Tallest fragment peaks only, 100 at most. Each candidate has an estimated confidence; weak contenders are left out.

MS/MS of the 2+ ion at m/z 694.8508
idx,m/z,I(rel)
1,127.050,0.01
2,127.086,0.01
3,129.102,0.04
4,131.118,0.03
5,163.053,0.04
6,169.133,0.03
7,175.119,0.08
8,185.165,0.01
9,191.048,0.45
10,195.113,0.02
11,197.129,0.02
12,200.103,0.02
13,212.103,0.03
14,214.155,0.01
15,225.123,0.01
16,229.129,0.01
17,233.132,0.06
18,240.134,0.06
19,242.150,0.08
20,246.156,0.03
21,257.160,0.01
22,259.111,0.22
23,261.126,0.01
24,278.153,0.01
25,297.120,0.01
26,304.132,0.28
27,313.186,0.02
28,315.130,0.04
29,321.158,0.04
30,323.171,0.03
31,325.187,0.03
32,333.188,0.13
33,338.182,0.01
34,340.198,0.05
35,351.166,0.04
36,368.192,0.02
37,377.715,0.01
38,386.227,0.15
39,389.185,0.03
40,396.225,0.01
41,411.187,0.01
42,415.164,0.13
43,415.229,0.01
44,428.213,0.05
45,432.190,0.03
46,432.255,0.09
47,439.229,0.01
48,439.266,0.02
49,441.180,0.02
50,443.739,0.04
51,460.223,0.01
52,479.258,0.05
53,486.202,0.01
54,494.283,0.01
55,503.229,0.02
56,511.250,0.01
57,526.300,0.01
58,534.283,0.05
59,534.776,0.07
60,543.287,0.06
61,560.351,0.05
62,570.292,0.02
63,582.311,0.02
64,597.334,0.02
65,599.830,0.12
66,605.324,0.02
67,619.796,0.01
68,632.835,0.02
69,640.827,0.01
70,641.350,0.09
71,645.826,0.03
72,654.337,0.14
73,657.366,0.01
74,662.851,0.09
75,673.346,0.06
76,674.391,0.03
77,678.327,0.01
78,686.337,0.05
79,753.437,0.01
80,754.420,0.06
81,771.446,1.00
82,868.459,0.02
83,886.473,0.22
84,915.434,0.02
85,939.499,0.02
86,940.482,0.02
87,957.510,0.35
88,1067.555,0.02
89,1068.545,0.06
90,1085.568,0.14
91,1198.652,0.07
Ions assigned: y(1) = 175.119; y(2) = 246.156; y(3) = 333.188; y(4) = 432.255; y(5) = 560.351; y(6) = 674.391; y(7) = 771.446; y(7)²⁺ = 386.227; y(8) = 886.473; y(8)²⁺ = 443.739; y(9) = 957.510; y(9)²⁺ = 479.258; y(10) = 1085.568; y(10)²⁺ = 543.287; y(11) = 1198.652; y(11)²⁺ = 599.830; b(1) = 191.048; b(2) = 304.132; b(3) = 432.190; b(4) = 503.229; y(2)-NH3 = 229.129; y(4)-NH3 = 415.229; y(6)-NH3 = 657.366; y(7)-H2O = 753.437; y(7)-NH3 = 754.420; y(7)-NH3²⁺ = 377.715; y(8)-H2O = 868.459; y(9)-H2O = 939.499; y(9)-NH3 = 940.482; y(10)-H2O = 1067.555; y(10)-NH3 = 1068.545; y(10)-H2O²⁺ = 534.283; y(10)-NH3²⁺ = 534.776; b(2)-CH4SO = 240.134; b(3)-CH4SO = 368.192; b(3)-NH3 = 415.164; b(4)-CH4SO = 439.229; b(4)-NH3 = 486.202; a(1) = 163.053; parent-CH4SO²⁺ = 662.851; parent-NH3²⁺ = 686.337; internal-QA = 200.103; internal-PN = 212.103; internal-LQ-CO = 214.155; internal-LQ = 242.150; internal-LQA = 313.186; internal-QAD = 315.130; internal-PNK = 340.198; internal-LQAD = 428.213; internal-PNKV = 439.266; internal-PNKVS = 526.300; internal-PNKVSA = 597.334
Call: (+43.01)-M(+15.99)LQADPNKVSAR [almost certain]
Mods: carbamylation on the N-terminus and oxidation on M1
Error: -0.5 ppm
Explained intensity: 79%
Backbone bonds with an ion: 11 of 11
Protein match: RNA-splicing ligase RtcB homolog (RTCB, Q9Y3I0)
Residues: 199-210
Organism: Homo sapiens
Measured neutral mass: 1387.687 Da

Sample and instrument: The sample derives from Homo sapiens. Sample conditions: clinical group: histologically normal; time: fetal; material: testis; extract: basic reversed-phase peptide fractionation; method: basic reversed-phase fractionation, LTQ Orbitrap Elite; fraction: 22. Peptides were generated by digestion with trypsin. Tandem mass spectra were obtained by HCD.